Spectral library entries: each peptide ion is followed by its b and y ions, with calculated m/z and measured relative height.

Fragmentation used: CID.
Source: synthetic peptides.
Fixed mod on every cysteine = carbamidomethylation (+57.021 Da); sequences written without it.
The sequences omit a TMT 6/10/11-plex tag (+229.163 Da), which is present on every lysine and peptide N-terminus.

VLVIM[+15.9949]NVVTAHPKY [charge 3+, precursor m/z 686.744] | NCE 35
387.229 : 0.02 <y4^2>
442.323 : 0.02 <b2>
473.271 : 0.02 <y6^2>
522.806 : 0.04 <y7^2>
539.339 : 0.11 <y2>
541.391 : 0.04 <b3>
572.340 : 0.04 <y8^2>
636.392 : 0.33 <y3>
654.475 : 1.00 <b4>
711.921 : 0.04 <b11^2>
773.451 : 0.07 <y4>
801.511 : 0.04 <b5>
844.488 : 0.02 <y5>
915.553 : 0.04 <b6>
945.536 : 0.04 <y6>
1044.604 : 0.04 <y7>
1214.738 : 0.02 <b9>

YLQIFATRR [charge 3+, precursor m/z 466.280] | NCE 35
175.119 : 0.31 <y1>
216.638 : 0.01 <y3^2>
252.156 : 0.05 <y4^2>
325.690 : 0.21 <y5^2>
331.220 : 0.02 <y2>
382.232 : 0.09 <y6^2>
393.234 : 0.18 <b1>
432.268 : 0.14 <y3>
446.262 : 0.10 <y7^2>
503.305 : 0.38 <y4>
506.318 : 0.35 <b2>
611.861 : 0.86 <b8^2>
634.376 : 1.00 <b3>
650.373 : 0.21 <y5>
747.460 : 0.49 <b4>
763.457 : 0.04 <y6>
894.529 : 0.05 <b5>
965.566 : 0.02 <b6>
1066.613 : 0.02 <b7>

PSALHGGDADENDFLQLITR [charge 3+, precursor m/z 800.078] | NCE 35
276.167 : 0.07 <y2>
315.700 : 0.02 <y5^2>
327.223 : 0.01 <b1>
368.221 : 0.19 <b5^2>
372.242 : 0.01 <y6^2>
389.251 : 0.12 <y3>
396.732 : 0.18 <b6^2>
414.255 : 0.07 <b2>
425.243 : 0.10 <b7^2>
445.777 : 0.02 <y7^2>
482.756 : 0.70 <b8^2>
485.292 : 0.26 <b3>
502.335 : 0.28 <y4>
503.290 : 0.09 <y8^2>
518.275 : 0.29 <b9^2>
560.311 : 0.02 <y9^2>
575.788 : 1.00 <b10^2>
598.376 : 0.67 <b4>
624.833 : 0.02 <y10^2>
630.393 : 0.36 <y5>
640.309 : 0.46 <b11^2>
682.346 : 0.04 <y11^2>
697.331 : 0.27 <b12^2>
717.865 : 0.12 <y12^2>
735.435 : 0.47 <b5>
743.477 : 0.36 <y6>
754.844 : 0.92 <b13^2>
775.378 : 0.04 <y13^2>
792.457 : 0.03 <b6>
828.379 : 0.48 <b14^2>
832.400 : 0.08 <y15^2>
849.478 : 0.05 <b7>
884.921 : 0.38 <b15^2>
890.546 : 0.47 <y7>
900.929 : 0.08 <y16^2>
948.950 : 0.54 <b16^2>
957.471 : 0.04 <y17^2>
964.505 : 0.11 <b8>
992.990 : 0.02 <y18^2>
1005.573 : 0.58 <y8>
1035.542 : 0.05 <b9>
1036.506 : 0.03 <y19^2>
1062.034 : 0.17 <b18^2>
1112.558 : 0.06 <b19^2>
1119.616 : 0.30 <y9>
1150.569 : 0.04 <b10>
1248.658 : 0.22 <y10>
1279.612 : 0.02 <b11>
1363.685 : 0.16 <y11>
1434.722 : 0.11 <y12>
1549.749 : 0.02 <y13>
1606.771 : 0.03 <y14>
1663.792 : 0.06 <y15>